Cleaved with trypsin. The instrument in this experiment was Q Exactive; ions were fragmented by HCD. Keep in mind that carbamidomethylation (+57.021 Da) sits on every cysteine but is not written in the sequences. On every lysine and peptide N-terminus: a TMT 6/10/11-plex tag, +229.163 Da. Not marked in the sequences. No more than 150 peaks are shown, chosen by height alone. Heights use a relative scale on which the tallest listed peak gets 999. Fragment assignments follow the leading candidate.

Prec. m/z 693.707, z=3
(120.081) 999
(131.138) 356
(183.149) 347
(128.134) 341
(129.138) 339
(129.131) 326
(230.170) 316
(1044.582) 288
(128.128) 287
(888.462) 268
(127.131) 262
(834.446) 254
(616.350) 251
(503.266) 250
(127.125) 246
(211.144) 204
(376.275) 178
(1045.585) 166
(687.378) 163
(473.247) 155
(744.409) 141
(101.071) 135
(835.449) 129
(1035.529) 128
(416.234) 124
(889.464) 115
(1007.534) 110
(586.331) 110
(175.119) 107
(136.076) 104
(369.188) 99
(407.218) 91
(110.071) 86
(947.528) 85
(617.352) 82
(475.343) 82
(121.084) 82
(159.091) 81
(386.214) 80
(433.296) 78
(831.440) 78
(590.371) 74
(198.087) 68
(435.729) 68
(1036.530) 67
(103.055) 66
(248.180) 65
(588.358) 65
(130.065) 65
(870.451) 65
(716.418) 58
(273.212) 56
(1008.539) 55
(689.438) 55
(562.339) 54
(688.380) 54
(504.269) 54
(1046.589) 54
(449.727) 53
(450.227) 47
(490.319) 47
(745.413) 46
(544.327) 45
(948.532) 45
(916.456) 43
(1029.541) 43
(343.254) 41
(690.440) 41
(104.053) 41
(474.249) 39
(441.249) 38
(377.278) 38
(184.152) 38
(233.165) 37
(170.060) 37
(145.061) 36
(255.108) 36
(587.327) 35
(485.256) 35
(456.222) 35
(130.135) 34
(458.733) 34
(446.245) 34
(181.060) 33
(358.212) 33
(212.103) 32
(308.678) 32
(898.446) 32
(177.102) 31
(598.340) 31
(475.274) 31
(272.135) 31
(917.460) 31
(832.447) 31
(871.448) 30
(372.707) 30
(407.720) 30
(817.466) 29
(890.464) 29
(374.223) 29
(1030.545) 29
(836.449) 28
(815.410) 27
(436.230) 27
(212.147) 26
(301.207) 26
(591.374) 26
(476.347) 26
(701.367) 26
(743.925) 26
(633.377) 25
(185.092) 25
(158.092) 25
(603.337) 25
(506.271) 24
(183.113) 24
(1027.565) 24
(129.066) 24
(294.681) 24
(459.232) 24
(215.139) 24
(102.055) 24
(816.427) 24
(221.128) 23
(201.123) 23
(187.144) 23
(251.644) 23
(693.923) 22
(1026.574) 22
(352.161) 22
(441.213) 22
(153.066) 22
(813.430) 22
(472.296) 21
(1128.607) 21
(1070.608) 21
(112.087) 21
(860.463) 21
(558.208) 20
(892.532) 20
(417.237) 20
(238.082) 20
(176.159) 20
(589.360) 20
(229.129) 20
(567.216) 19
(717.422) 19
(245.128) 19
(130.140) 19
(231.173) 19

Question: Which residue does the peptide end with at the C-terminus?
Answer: Arginine, R.

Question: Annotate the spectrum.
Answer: y1 175.12, y3 386.21, y4 473.25, y5 586.33, y6 687.38, y7 834.45, y8 947.53, y9 1044.58, b1 301.21, b2 416.23, b3 503.27, b4 616.35, b5 744.41, b6 831.44, b7 888.46, b8 1035.53, y1-NH3 158.09, y2-NH3 272.14, y3-NH3 369.19, y4-NH3 456.22, y9-H2O 1026.57, y9-NH3 1027.57, b3-H2O 485.26, b4-H2O 598.34, b6-H2O 813.43, b7-H2O 870.45, a1 273.21, a3 475.27, a4 588.36, a5 716.42, a7 860.46, a8 1007.53, SG internal 145.06, SL-H2O internal 183.11, PL-CO internal 183.15, SP internal 185.09, TL-CO internal 187.14, SL internal 201.12, PL internal 211.14, PN internal 212.10, TL internal 215.14, FP internal 245.13, FPL internal 358.21, immonium Q 101.07, immonium R-NH3 112.09, immonium F 120.08, intact tag 230.17, tag reporter 127.13, tag reporter 127.13, tag reporter 128.13, tag reporter 128.13, tag reporter 129.13, tag reporter 129.14, tag reporter 130.14, tag reporter 130.14, tag reporter 131.14, immonium F M+1 121.08, PL-CO internal M+1 184.15, PL internal M+1 212.15, intact tag M+1 231.17, b2 M+1 417.24, y4 M+1 474.25, b3 M+1 504.27, a4 M+1 589.36, b4 M+1 617.35, y6 M+1 688.38, a5 M+1 717.42, b5 M+1 745.41, b6 M+1 832.45, y7 M+1 835.45, y7 M+2 836.45, b7-H2O M+1 871.45, b7 M+1 889.46, b7 M+2 890.46, y8 M+1 948.53, a8 M+1 1008.54, b8 M+1 1036.53, y9 M+1 1045.59, y9 M+2 1046.59

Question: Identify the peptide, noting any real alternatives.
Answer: ADSLQSGFPLFTLSPNR (prob. 99%)

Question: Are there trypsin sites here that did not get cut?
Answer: None.